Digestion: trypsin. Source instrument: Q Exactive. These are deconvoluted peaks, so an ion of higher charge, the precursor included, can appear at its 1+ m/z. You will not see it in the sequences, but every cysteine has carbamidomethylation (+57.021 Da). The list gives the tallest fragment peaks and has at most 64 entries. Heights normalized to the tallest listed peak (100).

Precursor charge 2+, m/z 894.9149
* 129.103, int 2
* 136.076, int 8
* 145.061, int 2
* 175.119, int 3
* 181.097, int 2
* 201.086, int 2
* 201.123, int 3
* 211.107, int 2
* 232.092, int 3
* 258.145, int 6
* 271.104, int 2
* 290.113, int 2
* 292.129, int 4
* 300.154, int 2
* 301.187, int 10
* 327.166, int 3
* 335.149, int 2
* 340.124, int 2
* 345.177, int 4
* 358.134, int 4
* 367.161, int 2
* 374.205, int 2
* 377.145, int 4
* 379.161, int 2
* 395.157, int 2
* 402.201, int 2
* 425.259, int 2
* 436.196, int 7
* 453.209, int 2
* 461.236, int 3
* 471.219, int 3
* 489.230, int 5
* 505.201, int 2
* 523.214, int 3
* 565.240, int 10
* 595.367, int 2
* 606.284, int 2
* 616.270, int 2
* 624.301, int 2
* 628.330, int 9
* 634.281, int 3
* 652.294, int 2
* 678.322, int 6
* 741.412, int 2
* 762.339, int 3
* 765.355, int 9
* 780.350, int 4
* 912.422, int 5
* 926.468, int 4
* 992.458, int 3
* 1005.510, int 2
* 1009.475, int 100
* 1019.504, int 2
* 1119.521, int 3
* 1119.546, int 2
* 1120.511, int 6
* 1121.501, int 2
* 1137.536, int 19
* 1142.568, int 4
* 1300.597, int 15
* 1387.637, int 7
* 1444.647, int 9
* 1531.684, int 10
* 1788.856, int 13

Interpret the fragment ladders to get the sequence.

For precursor m/z 894.9149 and charge 2+: neutral mass 1787.815 Da.

With water plus a proton (19.018) as the starting point, the y ladder from the C-terminus reads:
y1 175.119: +156.101 = R
y2 335.149: +160.030 = C(+57.02)
y3 436.196: +101.047 = T
y4 565.240: +129.044 = E
y5 678.322: +113.082 = L/I
y6 765.355: +87.033 = S
y7 912.422: +147.067 = F
y8 1009.475: +97.053 = P
y9 1137.536: +128.061 = Q
y10 1300.597: +163.061 = Y
y11 1387.637: +87.040 = S
y12 1444.647: +57.010 = G
y13 1531.684: +87.037 = S
End of the y ladder to MH+: 257.14 = a gap that fits E + K, or R + T (order open)

Starting from a proton (1.007), the b series reads from the N-terminus:
b2 145.061: +144.054 = a gap that fits G + S (order open)
b3 258.145: +113.084 = L/I
b4 345.177: +87.032 = S
b5 402.201: +57.024 = G
b6 489.230: +87.029 = S
b7 652.294: +163.064 = Y
b8 780.350: +128.056 = Q

Reading, N- to C-terminus: <gap 144.054>LSGSYQPFSLETCR (unresolved stretches are given as masses). Leu and Ile weigh the same, so both are written L.

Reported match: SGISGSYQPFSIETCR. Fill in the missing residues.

144.054 Da is SG, whose residues add up to 144.053.
Peptide mass: 1787.815 Da (calculated).

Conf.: 0.99
Annotated peaks: 136.076 Imm-Y, 145.061 b2, 175.119 y1, 201.123 int IS, 232.092 int SGS, 258.145 b3, 292.129 int YQ, 327.166 b4-H2O, 335.149 y2, 345.177 b4, 374.205 a5, 379.161 int SYQ, 395.157 int SGSY, 402.201 b5, 436.196 y3, 461.236 a6, 471.219 b6-H2O, 489.230 b6, 565.240 y4, 624.301 a7, 634.281 b7-H2O, 652.294 b7, 678.322 y5, 762.339 b8-H2O, 765.355 y6, 780.350 b8, 912.422 y7, 992.458 y8-NH3, 1009.475 y8, 1119.521 y9-H2O, 1120.511 y9-NH3, 1137.536 y9, 1300.597 y10, 1387.637 y11, 1444.647 y12, 1531.684 y13